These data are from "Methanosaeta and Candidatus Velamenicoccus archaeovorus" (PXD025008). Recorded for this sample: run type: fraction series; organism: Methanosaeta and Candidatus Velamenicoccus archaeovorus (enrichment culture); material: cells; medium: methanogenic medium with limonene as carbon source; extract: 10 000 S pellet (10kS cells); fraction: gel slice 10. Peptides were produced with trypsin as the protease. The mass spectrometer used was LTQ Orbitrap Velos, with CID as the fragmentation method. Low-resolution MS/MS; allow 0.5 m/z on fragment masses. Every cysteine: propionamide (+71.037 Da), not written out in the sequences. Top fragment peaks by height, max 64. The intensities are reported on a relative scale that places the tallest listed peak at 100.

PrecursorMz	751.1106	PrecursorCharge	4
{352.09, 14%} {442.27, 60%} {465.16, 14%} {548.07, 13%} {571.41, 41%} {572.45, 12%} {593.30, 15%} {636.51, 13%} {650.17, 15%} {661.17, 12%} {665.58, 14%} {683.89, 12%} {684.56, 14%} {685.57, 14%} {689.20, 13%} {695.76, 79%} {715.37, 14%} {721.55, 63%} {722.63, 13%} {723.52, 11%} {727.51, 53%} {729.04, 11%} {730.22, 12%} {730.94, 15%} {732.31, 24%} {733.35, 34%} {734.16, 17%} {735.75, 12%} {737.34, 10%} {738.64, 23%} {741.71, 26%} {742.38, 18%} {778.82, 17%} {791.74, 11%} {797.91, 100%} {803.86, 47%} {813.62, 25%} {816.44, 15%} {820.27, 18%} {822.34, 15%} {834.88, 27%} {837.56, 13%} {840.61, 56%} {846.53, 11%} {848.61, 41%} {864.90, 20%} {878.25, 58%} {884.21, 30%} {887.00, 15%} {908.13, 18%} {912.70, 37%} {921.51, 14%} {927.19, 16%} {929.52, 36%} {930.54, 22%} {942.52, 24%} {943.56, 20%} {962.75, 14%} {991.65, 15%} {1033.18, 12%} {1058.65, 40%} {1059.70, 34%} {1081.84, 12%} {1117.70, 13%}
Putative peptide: GFM[Oxidation]IQGGDPTGTGAGGVSIFGKPFEDEVSK (probable, 90%)
Modified residues: oxidation on M3; Elemental formula: C132H201N33O45S; Theoretical neutral mass: 3000.4175 Da; Explained intensity: 21%; Backbone bonds with an ion: 9 of 29; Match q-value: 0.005; Measured neutral mass: 3000.413 Da
Matched peaks:
{352.09, 14%} [b3] {442.27, 60%} [n/a] {465.16, 14%} [b4] {548.07, 13%} [n/a] {571.41, 41%} [n/a] {572.45, 12%} [n/a] {593.30, 15%} [b5] {636.51, 13%} [n/a] {650.17, 15%} [b6] {661.17, 12%} [n/a] {665.58, 14%} [n/a] {683.89, 12%} [n/a] {684.56, 14%} [n/a] {685.57, 14%} [n/a] {689.20, 13%} [n/a] {695.76, 79%} [n/a] {715.37, 14%} [n/a] {721.55, 63%} [n/a] {722.63, 13%} [n/a] {723.52, 11%} [n/a] {727.51, 53%} [y22+++] {729.04, 11%} [n/a] {730.22, 12%} [n/a] {730.94, 15%} [n/a] {732.31, 24%} [n/a] {733.35, 34%} [n/a] {734.16, 17%} [n/a] {735.75, 12%} [n/a] {737.34, 10%} [n/a] {738.64, 23%} [n/a] {741.71, 26%} [n/a] {742.38, 18%} [n/a] {778.82, 17%} [n/a] {791.74, 11%} [n/a] {797.91, 100%} [n/a] {803.86, 47%} [b18++ or y25+++] {813.62, 25%} [n/a] {816.44, 15%} [n/a] {820.27, 18%} [y15++] {822.34, 15%} [b8] {834.88, 27%} [n/a] {837.56, 13%} [n/a] {840.61, 56%} [n/a] {846.53, 11%} [n/a] {848.61, 41%} [y16++] {864.90, 20%} [n/a] {878.25, 58%} [n/a] {884.21, 30%} [y17++ or y27+++] {887.00, 15%} [n/a] {908.13, 18%} [n/a] {912.70, 37%} [y18++] {921.51, 14%} [n/a] {927.19, 16%} [n/a] {929.52, 36%} [n/a] {930.54, 22%} [n/a] {942.52, 24%} [n/a] {943.56, 20%} [n/a] {962.75, 14%} [b21++ or y19++] {991.65, 15%} [y20++] {1033.18, 12%} [n/a] {1058.65, 40%} [n/a] {1059.70, 34%} [n/a] {1081.84, 12%} [n/a] {1117.70, 13%} [n/a]